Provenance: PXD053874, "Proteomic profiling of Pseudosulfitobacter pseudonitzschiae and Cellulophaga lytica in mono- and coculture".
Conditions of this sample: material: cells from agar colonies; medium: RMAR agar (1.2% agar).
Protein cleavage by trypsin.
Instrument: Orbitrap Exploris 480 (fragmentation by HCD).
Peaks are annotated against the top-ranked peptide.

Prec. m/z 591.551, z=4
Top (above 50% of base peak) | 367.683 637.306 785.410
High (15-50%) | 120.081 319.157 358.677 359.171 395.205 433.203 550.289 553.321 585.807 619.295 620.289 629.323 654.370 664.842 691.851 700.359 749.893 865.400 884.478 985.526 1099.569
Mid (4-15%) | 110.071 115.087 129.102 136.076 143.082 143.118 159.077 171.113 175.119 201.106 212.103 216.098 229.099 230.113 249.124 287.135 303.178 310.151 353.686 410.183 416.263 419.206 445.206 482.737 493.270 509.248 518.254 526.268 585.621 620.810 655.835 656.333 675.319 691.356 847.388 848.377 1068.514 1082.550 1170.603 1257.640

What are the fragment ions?
110.071: H immonium, 115.087: internal AA-28, 143.082: internal AA, 143.118: internal VA-28, 159.077: internal AS, 171.113: internal VA, 175.119: y1, 201.106: internal PM-28, 212.103: internal AAS-18, 216.098: internal SQ, 229.099: internal PM, 230.113: internal AAS, 287.135: internal ANT, 303.178: y2, 310.151: b6-18(2+), 319.157: b6(2+), 358.677: b7-18(2+), 359.171: b7-17(2+), 367.683: b7(2+), 416.263: y3, 433.203: b8(2+), 482.737: b9(2+), 493.270: y8(2+), 509.248: b5, 518.254: b10(2+), 550.289: y9(2+), 553.321: y4, 585.807: y10(2+), 619.295: b6-18, 620.810: y11-17(2+), 629.323: y11(2+), 637.306: b6, 654.370: y5, 655.835: y12-18(2+), 656.333: y12-17(2+), 664.842: y12(2+), 691.356: y13-18(2+), 691.851: y13-17(2+), 700.359: y13(2+), 749.893: y14(2+), 785.410: y6, 847.388: b8-18, 848.377: b8-17, 865.400: b8, 884.478: y7, 985.526: y8, 1082.550: y9-17, 1099.569: y9, 1170.603: y10, 1257.640: y11

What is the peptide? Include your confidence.
QVHGSQPMVAASANTVMTHIQR
Estimated confidence: 99%
Competing matches: nothing close

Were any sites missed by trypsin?
Zero.

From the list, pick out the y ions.
y1, y2, y3, y4, y5, y6, y7, y8, y9, y10, y11, y12, y13 and y14.